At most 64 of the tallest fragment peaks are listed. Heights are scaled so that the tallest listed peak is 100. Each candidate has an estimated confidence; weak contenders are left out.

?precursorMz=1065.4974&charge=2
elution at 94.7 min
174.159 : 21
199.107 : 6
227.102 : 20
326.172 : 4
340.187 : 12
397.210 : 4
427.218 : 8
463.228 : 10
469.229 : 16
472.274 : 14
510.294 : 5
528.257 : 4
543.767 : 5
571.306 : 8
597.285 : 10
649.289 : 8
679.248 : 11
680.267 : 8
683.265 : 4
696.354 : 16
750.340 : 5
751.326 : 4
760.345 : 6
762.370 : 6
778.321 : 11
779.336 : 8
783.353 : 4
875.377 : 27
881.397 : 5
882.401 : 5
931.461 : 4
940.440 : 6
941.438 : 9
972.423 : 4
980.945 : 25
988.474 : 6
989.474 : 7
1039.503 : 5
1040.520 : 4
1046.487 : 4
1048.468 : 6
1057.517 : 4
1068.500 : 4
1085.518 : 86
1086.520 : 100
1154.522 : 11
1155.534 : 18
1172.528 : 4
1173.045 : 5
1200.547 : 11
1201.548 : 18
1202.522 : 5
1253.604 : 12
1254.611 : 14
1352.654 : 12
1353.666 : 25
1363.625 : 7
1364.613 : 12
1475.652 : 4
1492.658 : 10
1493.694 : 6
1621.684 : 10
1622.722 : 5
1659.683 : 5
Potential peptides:
1. GIPELEQYDPPELADNSSR, probability 0.98
Mods: none; Chemical formula: C91H140N24O35; Monoisotopic mass: 2128.9913 Da; Share of listed intensity explained: 34%; Backbone bonds with an ion: 9 of 18; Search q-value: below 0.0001; Source protein: N-terminal kinase-like protein (Scyl1, G3IGT2); Protein's organism: Cricetulus griseus; Precursor neutral mass: 2128.980 Da
Peak identities: b4 397.210, y4 463.228, b5 510.294, y6 649.289, y7 762.370, y9 988.474, y9 iso1 989.474, y10-NH3 1068.500, y10 1085.518, y10 iso1 1086.520, y11 1200.547, y12 1363.625

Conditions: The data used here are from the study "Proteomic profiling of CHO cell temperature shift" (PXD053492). The material is from Cricetulus griseus. Conditions of this sample: strain: CHO-K1 (monoclonal antibody producing); material: cells; medium: SFM-II; treatment: temperature shift to 31 °C. Digested with trypsin. The mass spectrometer used was Orbitrap Eclipse, with HCD as the fragmentation method.